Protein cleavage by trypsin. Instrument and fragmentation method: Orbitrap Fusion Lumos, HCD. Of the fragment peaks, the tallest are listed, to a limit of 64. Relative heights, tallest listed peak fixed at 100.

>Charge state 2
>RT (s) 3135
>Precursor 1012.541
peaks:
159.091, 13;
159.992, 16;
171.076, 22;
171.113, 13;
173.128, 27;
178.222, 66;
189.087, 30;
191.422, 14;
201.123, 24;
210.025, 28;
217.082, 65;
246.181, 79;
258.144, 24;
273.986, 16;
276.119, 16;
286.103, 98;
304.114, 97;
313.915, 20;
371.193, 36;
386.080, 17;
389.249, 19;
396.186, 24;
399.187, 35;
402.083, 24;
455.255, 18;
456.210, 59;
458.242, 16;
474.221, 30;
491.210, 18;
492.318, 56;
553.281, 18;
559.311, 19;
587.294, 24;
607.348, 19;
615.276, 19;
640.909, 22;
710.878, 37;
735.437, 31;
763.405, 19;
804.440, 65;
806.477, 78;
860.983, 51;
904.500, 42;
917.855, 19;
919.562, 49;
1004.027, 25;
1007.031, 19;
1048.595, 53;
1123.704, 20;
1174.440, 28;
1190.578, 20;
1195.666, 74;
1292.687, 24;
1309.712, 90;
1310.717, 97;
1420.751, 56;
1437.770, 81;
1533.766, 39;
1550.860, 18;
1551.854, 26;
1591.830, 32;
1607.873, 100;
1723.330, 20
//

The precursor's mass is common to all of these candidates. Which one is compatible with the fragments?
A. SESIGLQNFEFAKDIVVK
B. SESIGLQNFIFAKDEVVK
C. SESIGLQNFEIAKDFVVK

Choice C, SESIGLQNFEIAKDFVVK.

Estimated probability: 99%
Explained peaks: 171.11 = internal-IG; 173.13 = internal-SI-CO; 189.09 = a2; 201.12 = internal-SI; 217.08 = b2; 246.18 = y2; 258.14 = internal-SIG; 276.12 = a3; 286.10 = b3-H2O; 304.11 = b3; 399.19 = b4-H2O; 456.21 = b5-H2O; 474.22 = b5; 492.32 = y4; 559.31 = a6; 587.29 = b6; 607.35 = y5; 710.88 = y12-NH3++; 735.44 = y6; 804.44 = y14++; 806.48 = y7; 860.98 = y15++; 904.50 = y16++; 919.56 = y8; 1004.03 = precursor-NH3++; 1048.60 = y9; 1195.67 = y10; 1292.69 = y11-NH3; 1309.71 = y11; 1310.72 = y11 13C; 1420.75 = y12-NH3; 1437.77 = y12; 1550.86 = y13; 1551.85 = y13 13C; 1607.87 = y14